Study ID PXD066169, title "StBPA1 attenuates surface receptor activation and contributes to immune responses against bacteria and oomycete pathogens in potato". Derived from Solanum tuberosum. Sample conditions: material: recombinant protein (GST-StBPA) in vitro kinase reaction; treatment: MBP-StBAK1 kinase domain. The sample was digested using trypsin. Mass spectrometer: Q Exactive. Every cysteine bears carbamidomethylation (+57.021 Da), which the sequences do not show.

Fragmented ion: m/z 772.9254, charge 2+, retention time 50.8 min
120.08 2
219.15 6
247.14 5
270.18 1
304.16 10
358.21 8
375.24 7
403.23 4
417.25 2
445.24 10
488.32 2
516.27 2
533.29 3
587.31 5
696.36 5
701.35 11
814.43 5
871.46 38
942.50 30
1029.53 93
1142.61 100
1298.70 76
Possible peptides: {"FVGVLSAGINAASPNK": "99%"}
Modified residues: none; Molecular formula: C69H113N19O21; Calculated monoisotopic mass: 1543.8358 Da; Error: +0.3 ppm; Bond coverage: 12 of 15; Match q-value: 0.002; Protein: Maltose/maltodextrin-binding periplasmic protein (malE, P0AEX9); Location: 284-299; Precursor neutral mass: 1543.836 Da; Order not fixed by the main ion series: F1-V2, P14-K16
Annotated peaks: {"358.21": "y3", "445.24": "y4", "516.27": "y5", "587.31": "y6", "701.35": "y7", "814.43": "y8", "871.46": "y9", "942.50": "y10", "1029.53": "y11", "1142.61": "y12", "1298.70": "y14", "247.14": "b2", "304.16": "b3", "403.23": "b4", "219.15": "a2", "375.24": "a4", "270.18": "int. GVL", "120.08": "Imm-F"}